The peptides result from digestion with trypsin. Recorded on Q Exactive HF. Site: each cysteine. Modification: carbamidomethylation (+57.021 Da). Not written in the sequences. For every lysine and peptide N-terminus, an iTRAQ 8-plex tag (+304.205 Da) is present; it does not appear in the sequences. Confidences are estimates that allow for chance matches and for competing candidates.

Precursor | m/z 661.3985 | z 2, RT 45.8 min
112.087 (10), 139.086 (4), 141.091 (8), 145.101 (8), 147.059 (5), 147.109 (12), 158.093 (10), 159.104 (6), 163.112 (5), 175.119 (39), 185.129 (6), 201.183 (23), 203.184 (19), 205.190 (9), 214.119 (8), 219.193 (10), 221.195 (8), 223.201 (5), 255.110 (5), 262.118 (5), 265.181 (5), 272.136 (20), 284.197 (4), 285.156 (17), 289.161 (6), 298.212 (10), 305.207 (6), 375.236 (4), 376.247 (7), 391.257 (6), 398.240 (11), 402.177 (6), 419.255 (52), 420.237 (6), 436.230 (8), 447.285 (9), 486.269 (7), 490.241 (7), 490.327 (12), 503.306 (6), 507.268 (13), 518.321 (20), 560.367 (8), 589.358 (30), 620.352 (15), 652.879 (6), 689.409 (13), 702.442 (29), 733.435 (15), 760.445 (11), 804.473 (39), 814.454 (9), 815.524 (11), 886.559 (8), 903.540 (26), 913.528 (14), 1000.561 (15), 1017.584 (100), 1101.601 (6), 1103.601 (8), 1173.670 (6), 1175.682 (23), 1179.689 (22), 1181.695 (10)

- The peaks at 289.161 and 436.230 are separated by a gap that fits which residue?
  The spacing comes out at 147.069. That corresponds to phenylalanine (F), residue mass 147.068.

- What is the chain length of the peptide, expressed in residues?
  The peptide is 9 residues long.

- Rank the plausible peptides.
  NVALLAFNR
Reliability: confident

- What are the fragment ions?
  419.255: b1
804.473: y7
175.119: y1
589.358: b3
702.442: b4
903.540: y8
272.136: y2-NH3
518.321: b2
620.352: y5
733.435: y6
507.268: y4
490.327: a2
815.524: b5
112.087: imm(R-NH3)
158.093: y1-NH3
298.212: internal-ALL
886.559: b6
436.230: y3
490.241: y4-NH3
289.161: y2
391.257: a1
652.879: p-NH3++
185.129: internal-AL
262.118: internal-FN
284.197: internal-VAL

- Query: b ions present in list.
  b1, b2, b3, b4, b5 and b6.

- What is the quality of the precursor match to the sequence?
  The m/z calculates to 661.3983, so the error is +0.3 ppm.

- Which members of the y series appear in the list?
  y1, y2, y3, y4, y5, y6, y7 and y8.